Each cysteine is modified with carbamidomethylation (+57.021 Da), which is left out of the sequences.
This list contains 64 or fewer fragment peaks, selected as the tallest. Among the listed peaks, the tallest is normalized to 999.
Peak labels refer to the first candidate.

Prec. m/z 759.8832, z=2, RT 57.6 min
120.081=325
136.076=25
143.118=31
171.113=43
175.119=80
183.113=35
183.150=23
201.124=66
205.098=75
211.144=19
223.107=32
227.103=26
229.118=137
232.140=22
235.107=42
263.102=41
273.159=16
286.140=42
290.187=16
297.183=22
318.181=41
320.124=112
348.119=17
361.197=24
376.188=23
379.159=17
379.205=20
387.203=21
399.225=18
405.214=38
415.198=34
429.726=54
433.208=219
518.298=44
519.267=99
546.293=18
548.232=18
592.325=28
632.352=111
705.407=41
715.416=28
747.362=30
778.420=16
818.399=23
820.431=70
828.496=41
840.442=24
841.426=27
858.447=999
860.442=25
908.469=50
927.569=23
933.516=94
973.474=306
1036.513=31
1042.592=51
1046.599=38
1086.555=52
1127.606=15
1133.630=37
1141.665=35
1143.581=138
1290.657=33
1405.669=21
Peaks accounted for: {"imm. F": 120.081, "GI-CO internal": 143.118, "GI internal": 171.113, "y1": 175.119, "a2": 201.124, "FG internal": 205.098, "PE internal": 227.103, "b2": 229.118, "DF-CO internal": 235.107, "DF internal": 263.102, "GID internal": 286.140, "FGI internal": 318.181, "DFG internal": 320.124, "y2": 361.197, "b3": 376.188, "a4": 405.214, "b4-H2O": 415.198, "y7²⁺": 429.726, "b4": 433.208, "a5": 518.298, "y4": 519.267, "b5": 546.293, "y5": 632.352, "y7-H2O": 840.442, "y7-NH3": 841.426, "y7": 858.447, "y8": 973.474, "y9": 1086.555, "y10": 1143.581, "y11": 1290.657, "y12": 1405.669}
Peptide: LDFGIDPELGTWR (confidence 99%)
Modified residues: none | Calculated mass: 1517.7514 Da | Mass error: +0.3 ppm | Matched intensity: 77% | Bond coverage: 10 of 12 | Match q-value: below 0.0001 | Observed mass: 1517.752 Da

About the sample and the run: Material from Frankia alni ACN14a was analysed. Digestion of the proteins employed trypsin. Run on Q Exactive.